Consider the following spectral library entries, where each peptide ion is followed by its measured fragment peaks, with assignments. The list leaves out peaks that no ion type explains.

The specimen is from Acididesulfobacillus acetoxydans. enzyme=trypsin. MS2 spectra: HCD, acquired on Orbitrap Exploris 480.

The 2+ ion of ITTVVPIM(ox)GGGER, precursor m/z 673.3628
832.4023/100.00 [y8]
768.4026/47.99 [y8-CH4SO]
931.4703/25.96 [y9]
298.1782/24.22 [b3-H2O]
416.7036/21.05 [y8++]
397.2465/21.02 [b4-H2O]
1131.5858/11.21 [y11]
201.1247/11.12 [TV internal]
867.4708/10.68 [y9-CH4SO]
401.2413/9.84 [TTVV internal]
215.1392/8.76 [b2]
415.2536/8.64 [b4]
173.1287/7.58 [TV-CO internal]
1030.5315/7.45 [y10]
284.1587/7.14 [TTV-H2O internal]
175.1191/6.58 [y1]
302.1707/6.54 [TTV internal]
187.1441/5.56 [a2]
466.2351/5.19 [y9++]
622.2575/4.80 [y6]
316.1877/4.55 [b3]
387.2578/4.20 [a4]
197.1287/3.75 [b2-H2O]
735.3517/3.50 [y7]
475.2222/3.10 [y5]
671.3513/3.07 [y7-CH4SO]
514.3202/3.01 [b5]
486.3321/2.57 [a5]
496.3094/2.47 [b5-H2O]
Probability correct: 99%

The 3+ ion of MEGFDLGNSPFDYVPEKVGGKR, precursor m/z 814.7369
870.5221/100.00 [y8]
875.4587/48.77 [y16++]
1092.0457/34.62 [y20++ isotope]
233.0959/30.16 [a2]
261.0917/29.68 [b2]
931.9946/28.16 [y17++]
746.9049/26.28 [y13++ isotope]
318.1135/25.49 [b3]
746.4076/25.28 [y13++]
435.7633/23.51 [y8++]
136.0764/21.68 [Imm-Y]
989.5073/20.41 [y18++]
789.9179/19.49 [y14++]
1091.5436/18.56 [y20++]
1132.6406/17.90 [y10]
175.1203/17.88 [y1]
104.0533/15.75 [Imm-M]
417.2592/14.84 [y4]
120.0816/13.72 [Imm-F]
580.2150/12.52 [b5]
969.5921/11.48 [y9]
320.1269/10.51 [GFD internal]
923.4796/9.31 [y17-NH3++]
644.4294/7.99 [y6]
846.9427/7.83 [y15++]
866.9426/7.59 [y16-NH3++]
516.3244/7.56 [y5]
808.7353/6.72 [prec-H2O+++]
102.0556/6.38 [Imm-E]
Probability correct: 99%

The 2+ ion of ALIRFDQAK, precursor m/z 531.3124
716.4119/100.00 [b6]
129.1028/83.72 [y1-H2O]
844.4720/75.78 [b7]
147.1136/62.55 [y1]
130.0869/62.50 [y1-NH3]
915.5096/61.58 [b8]
157.1344/45.62 [a2]
887.5126/37.23 [a8]
185.1293/30.35 [b2]
218.1510/26.87 [y2]
329.1838/19.67 [y3-NH3]
877.4923/18.64 [y7]
495.7925/16.48 [y8++]
522.8013/15.69 [prec-NH3++]
346.2115/12.43 [y3]
328.1999/11.27 [y3-H2O]
747.3848/10.45 [y6-NH3]
200.1408/10.23 [y2-H2O]
201.1241/10.02 [y2-NH3]
101.0715/9.31 [Imm-Q]
816.4769/8.23 [a7]
454.3190/7.91 [b4]
422.7369/6.61 [b7++]
439.2475/6.07 [y7++]
522.3080/5.69 [prec-H2O++]
430.7343/5.33 [y7-NH3++]
608.3051/5.16 [y5]
Probability correct: 99%

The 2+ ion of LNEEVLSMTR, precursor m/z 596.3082
607.3258/100.00 [y5]
964.4819/80.05 [y8]
835.4386/63.66 [y7]
706.3954/62.09 [y6]
494.2421/52.15 [y4]
175.1207/47.28 [y1]
228.1355/45.74 [b2]
102.0558/31.22 [Imm-E]
1078.5271/27.23 [y9]
104.0539/20.93 [Imm-M]
357.1780/18.34 [b3]
200.1412/17.42 [a2]
340.1517/15.61 [b3-NH3]
211.1087/13.80 [b2-NH3]
486.2267/12.61 [b4]
329.1807/11.84 [a3]
407.2096/10.47 [y3]
469.1997/9.55 [b4-NH3]
Probability correct: 99%